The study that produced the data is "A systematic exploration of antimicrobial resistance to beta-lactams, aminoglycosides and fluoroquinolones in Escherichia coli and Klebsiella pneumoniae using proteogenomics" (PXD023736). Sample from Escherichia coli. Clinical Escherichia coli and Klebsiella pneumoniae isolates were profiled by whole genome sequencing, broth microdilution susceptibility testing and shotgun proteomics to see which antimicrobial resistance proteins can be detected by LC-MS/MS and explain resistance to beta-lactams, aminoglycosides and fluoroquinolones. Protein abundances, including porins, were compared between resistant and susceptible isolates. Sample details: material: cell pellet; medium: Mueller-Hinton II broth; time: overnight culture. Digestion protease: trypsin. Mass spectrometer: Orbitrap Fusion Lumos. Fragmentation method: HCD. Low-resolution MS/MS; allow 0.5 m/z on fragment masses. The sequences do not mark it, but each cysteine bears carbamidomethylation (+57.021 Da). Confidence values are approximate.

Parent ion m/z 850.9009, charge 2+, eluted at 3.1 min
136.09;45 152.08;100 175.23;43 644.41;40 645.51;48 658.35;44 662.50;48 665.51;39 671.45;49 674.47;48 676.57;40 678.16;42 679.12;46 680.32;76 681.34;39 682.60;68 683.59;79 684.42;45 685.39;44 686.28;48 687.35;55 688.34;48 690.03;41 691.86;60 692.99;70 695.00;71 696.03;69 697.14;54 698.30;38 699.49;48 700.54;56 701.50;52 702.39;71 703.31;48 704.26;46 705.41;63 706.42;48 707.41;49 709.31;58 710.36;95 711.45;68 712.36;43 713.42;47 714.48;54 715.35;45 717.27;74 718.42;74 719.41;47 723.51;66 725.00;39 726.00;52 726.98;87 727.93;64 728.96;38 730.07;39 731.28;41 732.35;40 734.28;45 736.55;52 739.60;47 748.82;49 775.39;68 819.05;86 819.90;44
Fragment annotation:
m/z 175.23: y1
m/z 718.42: y6
m/z 775.39: y7
m/z 136.09: immonium Y
Match: TM(ox)YEQEKGEKGQTR
Certainty: 90%
Formula: C69H113N21O27S; Share of listed intensity explained: 7%; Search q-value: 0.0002; Species: Escherichia coli; Residues whose order the peaks leave open: T1-K7, E9-T13